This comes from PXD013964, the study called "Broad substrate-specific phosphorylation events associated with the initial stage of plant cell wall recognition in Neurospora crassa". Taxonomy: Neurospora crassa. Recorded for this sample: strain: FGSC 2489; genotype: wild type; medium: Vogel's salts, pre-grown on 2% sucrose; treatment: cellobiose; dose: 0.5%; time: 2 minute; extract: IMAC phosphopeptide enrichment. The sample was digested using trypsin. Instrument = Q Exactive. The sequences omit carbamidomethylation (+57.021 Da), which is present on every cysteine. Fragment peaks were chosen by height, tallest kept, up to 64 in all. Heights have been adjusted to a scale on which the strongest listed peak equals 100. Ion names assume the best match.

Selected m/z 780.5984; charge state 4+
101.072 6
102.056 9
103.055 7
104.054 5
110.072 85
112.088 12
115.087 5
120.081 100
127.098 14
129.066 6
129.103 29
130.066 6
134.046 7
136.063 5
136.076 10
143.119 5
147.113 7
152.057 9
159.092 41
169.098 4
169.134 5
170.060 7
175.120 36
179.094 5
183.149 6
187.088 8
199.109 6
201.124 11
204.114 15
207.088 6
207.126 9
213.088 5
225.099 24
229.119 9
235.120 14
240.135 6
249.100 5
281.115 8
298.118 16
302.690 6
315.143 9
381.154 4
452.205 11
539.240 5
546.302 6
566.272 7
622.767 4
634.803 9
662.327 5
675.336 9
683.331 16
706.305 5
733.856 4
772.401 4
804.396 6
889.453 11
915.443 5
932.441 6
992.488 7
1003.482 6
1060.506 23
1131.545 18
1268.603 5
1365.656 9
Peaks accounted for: 175.120 = y1 +R; 546.302 = y4 +ENK; 675.336 = y5 +E; 804.396 = y6 +E; 932.441 = y7 +Q; 1003.482 = y8 +A; 1060.506 = y9 +G; 1131.545 = y10 +A; 566.272 = y10²⁺; 1268.603 = y11 +H; 634.803 = y11²⁺; 1365.656 = y12 +P; 683.331 = y12²⁺; 733.856 = y13²⁺ +T; 889.453 = y16²⁺ +PTL; 315.143 = b2 +WQ; 452.205 = b3 +H; 539.240 = b4 +S; 706.305 = b19³⁺; 992.488 = y18-H3PO4²⁺; 298.118 = b2-NH3; 622.767 = b11-H3PO4²⁺; 129.066 = internal AG; 199.109 = internal PT; 207.088 = internal HS-H2O; 207.126 = internal PH-CO; 213.088 = internal PD; 225.099 = internal HS; 235.120 = internal PH; 101.072 = imm Q; 102.056 = imm E; 104.054 = imm M; 110.072 = imm H; 112.088 = imm R-NH3; 159.092 = imm W
Likeliest peptide: WQHSPDGMVHS(ph)PTLTPHAGAQEEENKR 95%
Modifications: phosphorylation on S11 | Calculated monoisotopic mass: 3118.3716 Da | Bond coverage: 15 of 26 | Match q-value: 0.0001 | From protein: Glycerophosphocholine acyltransferase 1 (NCU01324, V5IN04) | Organism: Neurospora crassa